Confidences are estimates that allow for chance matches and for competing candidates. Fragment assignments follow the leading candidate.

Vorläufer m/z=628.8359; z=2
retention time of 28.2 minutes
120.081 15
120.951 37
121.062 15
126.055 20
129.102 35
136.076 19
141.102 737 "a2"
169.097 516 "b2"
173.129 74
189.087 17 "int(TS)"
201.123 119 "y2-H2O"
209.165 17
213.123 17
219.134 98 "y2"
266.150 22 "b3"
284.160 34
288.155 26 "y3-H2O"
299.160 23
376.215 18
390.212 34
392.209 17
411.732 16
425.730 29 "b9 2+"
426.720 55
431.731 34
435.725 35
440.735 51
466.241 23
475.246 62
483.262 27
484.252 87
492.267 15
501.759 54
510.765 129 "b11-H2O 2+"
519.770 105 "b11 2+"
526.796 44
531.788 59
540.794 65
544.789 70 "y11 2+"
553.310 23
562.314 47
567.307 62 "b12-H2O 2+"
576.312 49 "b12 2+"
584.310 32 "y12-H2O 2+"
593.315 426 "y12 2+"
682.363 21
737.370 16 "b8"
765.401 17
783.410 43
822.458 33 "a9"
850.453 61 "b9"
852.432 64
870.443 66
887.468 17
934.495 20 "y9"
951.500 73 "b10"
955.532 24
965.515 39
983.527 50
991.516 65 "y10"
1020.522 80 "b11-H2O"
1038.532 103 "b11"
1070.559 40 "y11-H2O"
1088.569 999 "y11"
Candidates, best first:
1) APPGGRSNITSLS	high, 99%
Mass error: +4.1 ppm | Intensity explained: 74% | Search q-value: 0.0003 | Observed mass: 1255.657 Da | Residues whose order the peaks leave open: G5-N8

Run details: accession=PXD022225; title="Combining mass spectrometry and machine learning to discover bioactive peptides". In terms of species, the sample is from Mus musculus. Sample details: material: brain; strain: C57BL/KS; genotype: Lepr db/+; health: lean control; time: age 15 weeks. Enzyme field: none; sample not digested. Ions fragmented via HCD.